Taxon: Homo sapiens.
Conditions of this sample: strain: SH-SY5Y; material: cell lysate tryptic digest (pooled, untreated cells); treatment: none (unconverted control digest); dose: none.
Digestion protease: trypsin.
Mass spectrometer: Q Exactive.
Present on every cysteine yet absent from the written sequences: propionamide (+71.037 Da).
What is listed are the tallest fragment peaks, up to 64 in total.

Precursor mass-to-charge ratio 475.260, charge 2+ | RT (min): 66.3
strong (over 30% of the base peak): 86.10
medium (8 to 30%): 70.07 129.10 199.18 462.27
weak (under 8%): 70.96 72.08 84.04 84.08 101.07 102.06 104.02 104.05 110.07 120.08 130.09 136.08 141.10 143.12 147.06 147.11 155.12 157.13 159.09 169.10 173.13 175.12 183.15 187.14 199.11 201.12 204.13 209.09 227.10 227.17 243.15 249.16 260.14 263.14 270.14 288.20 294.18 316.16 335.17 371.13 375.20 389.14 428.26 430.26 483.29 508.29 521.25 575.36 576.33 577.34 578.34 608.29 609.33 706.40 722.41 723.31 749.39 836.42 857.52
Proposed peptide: LSCLPAFK
Confidence in the match: strong, 95%
Modified residues: only the fixed ones
Elemental formula: C44H72N10O11S
Bonds covered: 5 of 7
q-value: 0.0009
Fragment matches: 70.07 is P immonium | 84.08 is K-NH3 immonium | 86.10 is L/I immonium | 120.08 is F immonium | 129.10 is y1-H2O | 130.09 is y1-NH3 | 141.10 is internal-PA-CO | 147.11 is y1 | 169.10 is internal-PA | 173.13 is a2 | 201.12 is b2 | 294.18 is y2 | 316.16 is internal-PAF | 375.20 is y6++ | 462.27 is y4 | 575.36 is y5 | 749.39 is y6
Likely also present: LIDSWMGK/2 at m/z 475.24, with 204.13 is y2 | 227.17 is b2 | 335.17 is y3 | 521.25 is y4 | 608.29 is y5 | 723.31 is y6